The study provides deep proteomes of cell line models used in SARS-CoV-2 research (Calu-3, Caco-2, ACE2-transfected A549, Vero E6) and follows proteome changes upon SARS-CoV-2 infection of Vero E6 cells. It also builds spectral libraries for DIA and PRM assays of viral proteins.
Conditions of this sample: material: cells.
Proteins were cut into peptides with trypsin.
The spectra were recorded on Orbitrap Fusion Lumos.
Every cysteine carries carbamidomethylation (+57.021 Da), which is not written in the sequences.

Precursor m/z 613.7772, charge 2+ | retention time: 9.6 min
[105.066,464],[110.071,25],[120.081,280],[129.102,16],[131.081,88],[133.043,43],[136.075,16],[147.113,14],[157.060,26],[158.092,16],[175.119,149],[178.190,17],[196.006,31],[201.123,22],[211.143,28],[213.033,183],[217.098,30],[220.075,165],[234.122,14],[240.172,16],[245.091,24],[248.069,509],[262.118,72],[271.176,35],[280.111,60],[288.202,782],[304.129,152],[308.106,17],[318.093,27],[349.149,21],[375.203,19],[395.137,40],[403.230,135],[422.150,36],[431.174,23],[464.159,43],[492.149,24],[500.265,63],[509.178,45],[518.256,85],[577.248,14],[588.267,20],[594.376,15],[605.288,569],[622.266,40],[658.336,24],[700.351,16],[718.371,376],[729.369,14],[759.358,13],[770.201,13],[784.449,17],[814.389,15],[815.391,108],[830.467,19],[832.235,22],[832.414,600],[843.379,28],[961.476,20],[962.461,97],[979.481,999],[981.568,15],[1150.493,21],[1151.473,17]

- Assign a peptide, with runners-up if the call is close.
  SCFNLSDDIR, confident

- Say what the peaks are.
  imm. F 120.081, imm. C(cam) 133.043, y(1)-NH3 158.092, y(1) 175.119, internal LS 201.123, a(2) 220.075, internal FN-CO 234.122, b(2) 248.069, internal FN 262.118, y(2)-NH3 271.176, internal CF-CO 280.111, y(2) 288.202, internal CF 308.106, internal SDD 318.093, internal FNL 375.203, b(3) 395.137, y(3) 403.230, internal CFN 422.150, internal LSDD 431.174, b(4)-NH3 492.149, b(4) 509.178, y(4) 518.256, y(5) 605.288, b(5) 622.266, y(6) 718.371, y(7)-NH3 815.391, y(7) 832.414, y(8)-H2O 961.476, y(8)-NH3 962.461, y(8) 979.481

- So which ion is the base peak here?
  m/z 979.481 is assigned as y(8), that is, the last 8 residues (FNLSDDIR), charge 1+.

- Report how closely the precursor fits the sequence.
  The theoretical m/z is 613.7771, which gives an error of +0.1 ppm.

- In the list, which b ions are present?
  b2, b3, b4 and b5.